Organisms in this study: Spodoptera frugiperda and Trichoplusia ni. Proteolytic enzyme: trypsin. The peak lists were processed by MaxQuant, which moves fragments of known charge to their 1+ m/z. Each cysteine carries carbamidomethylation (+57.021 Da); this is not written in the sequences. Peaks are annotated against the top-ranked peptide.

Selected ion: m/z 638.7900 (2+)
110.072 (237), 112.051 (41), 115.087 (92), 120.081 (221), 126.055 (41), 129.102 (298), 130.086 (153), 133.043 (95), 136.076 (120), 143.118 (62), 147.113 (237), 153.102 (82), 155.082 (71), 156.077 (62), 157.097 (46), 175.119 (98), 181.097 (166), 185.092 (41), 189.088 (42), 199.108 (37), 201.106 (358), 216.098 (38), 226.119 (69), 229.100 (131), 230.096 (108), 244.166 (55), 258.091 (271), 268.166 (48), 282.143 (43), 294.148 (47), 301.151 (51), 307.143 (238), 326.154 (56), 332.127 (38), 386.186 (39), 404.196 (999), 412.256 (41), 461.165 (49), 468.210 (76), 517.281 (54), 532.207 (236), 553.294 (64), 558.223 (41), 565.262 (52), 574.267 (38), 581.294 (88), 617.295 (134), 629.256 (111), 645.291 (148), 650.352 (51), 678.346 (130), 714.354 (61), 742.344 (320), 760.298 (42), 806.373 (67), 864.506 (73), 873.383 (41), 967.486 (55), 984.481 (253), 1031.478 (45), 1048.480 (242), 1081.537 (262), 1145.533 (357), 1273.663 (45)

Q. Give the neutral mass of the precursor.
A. By the relation M = (m/z − 1.00728) × 2, M is 1275.565 Da.

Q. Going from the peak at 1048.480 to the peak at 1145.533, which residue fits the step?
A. The residue mass of proline (P) is 97.053, which matches the gap of 97.053.

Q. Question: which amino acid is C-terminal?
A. Lysine (K).

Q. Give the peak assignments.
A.
- 147.11: y_1 +K
- 307.14: y_2 +C
- 404.20: y_3 +P
- 517.28: y_4 +I
- 1048.48: y_9
- 1145.53: y_10 +P
- 229.10: b_2 +MP
- 326.15: b_3 +P
- 760.30: b_7
- 873.38: b_8 +I
- 129.10: y_1-18
- 130.09: y_1-17
- 386.19: y_3-18
- 984.48: y_9-64
- 1081.54: y_10-64
- 201.11: a_2
- 282.14: int. PPS
- 332.13: int. PSM(ox)
- 532.21: int. PSM(ox)EA
- 558.22: int. PPSM(ox)E
- 629.26: int. PPSM(ox)EA
- 645.29: int. PSM(ox)EAI
- 133.04: imm C(cam)

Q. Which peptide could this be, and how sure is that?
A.
* MPPSM(ox)EAIPCK - 98%